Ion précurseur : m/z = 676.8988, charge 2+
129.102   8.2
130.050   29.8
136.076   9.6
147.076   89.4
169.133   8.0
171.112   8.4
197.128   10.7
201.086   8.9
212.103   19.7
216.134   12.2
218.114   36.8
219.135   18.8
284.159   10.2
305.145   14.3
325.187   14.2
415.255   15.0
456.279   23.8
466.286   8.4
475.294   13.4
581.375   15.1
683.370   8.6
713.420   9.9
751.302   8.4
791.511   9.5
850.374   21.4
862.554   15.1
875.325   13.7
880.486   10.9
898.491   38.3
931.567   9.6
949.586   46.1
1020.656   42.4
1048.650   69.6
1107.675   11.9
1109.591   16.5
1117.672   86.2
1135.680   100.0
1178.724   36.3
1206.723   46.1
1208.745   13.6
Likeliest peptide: TPLLRPLASVSAQ, probability 99%
Mods: none | Monoisotopic mass: 1351.7823 Da | Precursor mass error: +0.5 ppm | Intensity explained: 69% | Cleavages seen: 7 of 12 | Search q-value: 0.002 | Protein match: E3 ubiquitin-protein ligase RNF13 (RNF13, O43567) | Position in protein: 309-321 | Neutral mass: 1351.783 Da | Stretches of unproven order: T1-R5, P6-L7
Marked peaks: 130.050: y1-NH3 | 147.076: y1 | 171.112: a2 | 201.086: y2-NH3 | 218.114: y2 | 305.145: y3 | 466.286: b9-H2O++ | 475.294: b9++ | 581.375: b5 | 791.511: b7 | 862.554: b8 | 931.567: b9-H2O | 949.586: b9 | 1020.656: a10 | 1048.650: b10 | 1117.672: b11-H2O | 1135.680: b11 | 1178.724: a12 | 1206.723: b12

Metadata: Sample origin: Homo sapiens. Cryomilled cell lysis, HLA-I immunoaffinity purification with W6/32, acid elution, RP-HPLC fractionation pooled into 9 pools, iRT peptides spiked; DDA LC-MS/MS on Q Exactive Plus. Sample details: strain: C1R.B*07:02; material: B-lymphoblastoid cells; genotype: transfected with HLA-B*07:02; treatment: uninfected; extract: HLA class I peptides immunopurified with W6/32 antibody; fraction: pool 9. Enzyme: none (no digestion step).